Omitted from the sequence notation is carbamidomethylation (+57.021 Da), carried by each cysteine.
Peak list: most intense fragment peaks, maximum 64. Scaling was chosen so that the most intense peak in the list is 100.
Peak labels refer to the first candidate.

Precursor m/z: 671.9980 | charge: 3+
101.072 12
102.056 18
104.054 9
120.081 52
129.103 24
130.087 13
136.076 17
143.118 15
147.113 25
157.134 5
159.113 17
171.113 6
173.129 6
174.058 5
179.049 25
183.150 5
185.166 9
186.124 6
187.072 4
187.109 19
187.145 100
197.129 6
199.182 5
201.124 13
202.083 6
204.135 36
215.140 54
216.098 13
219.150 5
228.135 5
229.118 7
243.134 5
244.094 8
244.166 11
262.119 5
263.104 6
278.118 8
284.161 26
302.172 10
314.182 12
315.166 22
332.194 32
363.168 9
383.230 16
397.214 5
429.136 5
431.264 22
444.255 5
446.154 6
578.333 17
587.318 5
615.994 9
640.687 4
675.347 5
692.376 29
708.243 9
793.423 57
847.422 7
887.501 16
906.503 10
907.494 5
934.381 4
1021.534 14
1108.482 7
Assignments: imm(Q) (101.072), imm(E) (102.056), imm(F) (120.081), y(1)-H2O (129.103), y(1)-NH3 (130.087), y(1) (147.113), internal-LS-CO (173.129), y(2)-H2O (186.124), y(2)-NH3 (187.109), a(2) (187.145), b(2)-H2O (197.129), internal-LS (201.124), internal-SN (202.083), y(2) (204.135), b(2) (215.140), internal-TN (216.098), internal-VQ (228.135), internal-DI (229.118), internal-NE (244.094), internal-NF (262.119), internal-FD (263.104), b(3)-H2O (284.161), b(3) (302.172), y(3)-H2O (314.182), y(3)-NH3 (315.166), y(3) (332.194), internal-TNF (363.168), b(4)-H2O (383.230), y(7)++ (397.214), y(4) (431.264), internal-DSNE (446.154), y(5) (578.333), y(6)-NH3 (675.347), y(6) (692.376), y(7) (793.423), y(8) (906.503), y(9) (1021.534), b(10) (1108.482)
ID: TLSVFDSNEDITNFVQGK
Confidence: almost certain
Mods: none; Error: +1.5 ppm; Intensity explained: 77%; Protein: TBC1 domain family member 8B (TBC1D8B, Q0IIM8); Location: 101-118; Protein's organism: Homo sapiens; Measured neutral mass: 2012.972 Da; Stretches of unproven order: T1-L2, V4-E9

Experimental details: The sample derives from Homo sapiens. Sample conditions: material: colorectal tissue, microdissected cells (FFPE); clinical group: adenoma. Cleavage enzyme: trypsin. How were the ions fragmented? By HCD.